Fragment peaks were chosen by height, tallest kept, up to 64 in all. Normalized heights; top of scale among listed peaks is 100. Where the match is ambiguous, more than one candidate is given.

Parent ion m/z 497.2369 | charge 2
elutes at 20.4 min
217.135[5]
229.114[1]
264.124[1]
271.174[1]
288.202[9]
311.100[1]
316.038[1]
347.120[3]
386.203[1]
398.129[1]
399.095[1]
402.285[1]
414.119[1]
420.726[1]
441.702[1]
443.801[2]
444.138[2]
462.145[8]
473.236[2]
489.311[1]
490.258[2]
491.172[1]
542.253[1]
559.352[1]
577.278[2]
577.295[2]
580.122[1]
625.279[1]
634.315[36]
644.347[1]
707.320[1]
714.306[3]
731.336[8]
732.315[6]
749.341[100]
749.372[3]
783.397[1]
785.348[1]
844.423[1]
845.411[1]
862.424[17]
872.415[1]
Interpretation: MIDGSSDIR - 0.99
Mods: none
Elemental formula: C39H68N12O16S
Calculated monoisotopic mass: 992.4597 Da
Explained intensity: 82%
Bond coverage: 6 of 8
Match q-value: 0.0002
Observed mass: 992.459 Da
Assigned peaks: 288.202 y2 +IR, 490.258 y4 +SD, 577.295 y5 +S, 634.315 y6 +G, 749.341 y7 +D, 862.424 y8 +I, 271.174 y2-NH3, 386.203 y3-NH3, 473.236 y4-NH3, 731.336 y7-H2O, 732.315 y7-NH3, 844.423 y8-H2O, 217.135 a2, 347.120 internal-DGSS

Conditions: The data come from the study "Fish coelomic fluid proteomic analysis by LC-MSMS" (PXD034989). Digest: trypsin. Which instrument? timsTOF Pro.